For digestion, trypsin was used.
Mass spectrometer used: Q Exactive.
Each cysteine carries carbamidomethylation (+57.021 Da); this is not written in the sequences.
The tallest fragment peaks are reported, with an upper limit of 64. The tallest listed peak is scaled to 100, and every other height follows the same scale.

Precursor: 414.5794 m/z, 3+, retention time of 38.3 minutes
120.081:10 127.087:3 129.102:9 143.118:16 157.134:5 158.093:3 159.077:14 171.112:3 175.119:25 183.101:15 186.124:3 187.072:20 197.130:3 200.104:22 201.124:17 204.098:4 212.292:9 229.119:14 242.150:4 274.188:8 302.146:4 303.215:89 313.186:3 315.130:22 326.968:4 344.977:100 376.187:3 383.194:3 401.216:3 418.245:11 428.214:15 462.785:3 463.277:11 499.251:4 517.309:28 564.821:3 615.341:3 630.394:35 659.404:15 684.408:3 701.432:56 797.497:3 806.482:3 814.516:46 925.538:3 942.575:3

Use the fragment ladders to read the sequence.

The precursor ion (m/z 414.5794, charge 3+) has a neutral mass of 1240.716 Da.

Reading from the C-terminal end, the y series starts at water plus a proton (19.018):
y1 175.119: +156.101 = R
y2 303.215: +128.096 = K
y3 418.245: +115.030 = D
y4 517.309: +99.064 = V
y5 630.394: +113.085 = L/I
y6 701.432: +71.038 = A
y7 814.516: +113.084 = L/I
y8 942.575: +128.059 = Q
Between the last y ion and the whole peptide (MH+): 299.15 = possibly L/I + W

b ladder from the N-terminus, baseline proton = 1.007:
b2 229.119: +228.112 = possibly D + L/I, or E + V, or M + P
b4 428.214: +199.095 = possibly A + Q

From b 229.119, y 942.575 and the neutral mass: 71.04 = A

Combined: [228.112]AQLALVDKR. These steps give only the mass of each gap. Leu and Ile weigh the same, so both are written L.

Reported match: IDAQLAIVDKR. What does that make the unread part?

ID accounts for the 228.112 gap (calc. 228.111).
Peptide mass: 1240.714 Da (calculated).

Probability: 99%
Fragment assignments:
- 158.093: y1-NH3+
- 159.077: internal DA-CO
- 175.119: y1+
- 187.072: internal DA
- 200.104: internal AQ
- 201.124: a2+
- 229.119: b2+
- 242.150: internal QL
- 303.215: y2+
- 313.186: internal AQL
- 315.130: internal DAQ
- 401.216: y3-NH3+
- 418.245: y3+
- 428.214: b4+
- 462.785: y8-H2O++
- 463.277: y8-NH3++
- 517.309: y4+
- 564.821: y10++
- 630.394: y5+
- 684.408: y6-NH3+
- 701.432: y6+
- 797.497: y7-NH3+
- 806.482: b8-H2O+
- 814.516: y7+
- 942.575: y8+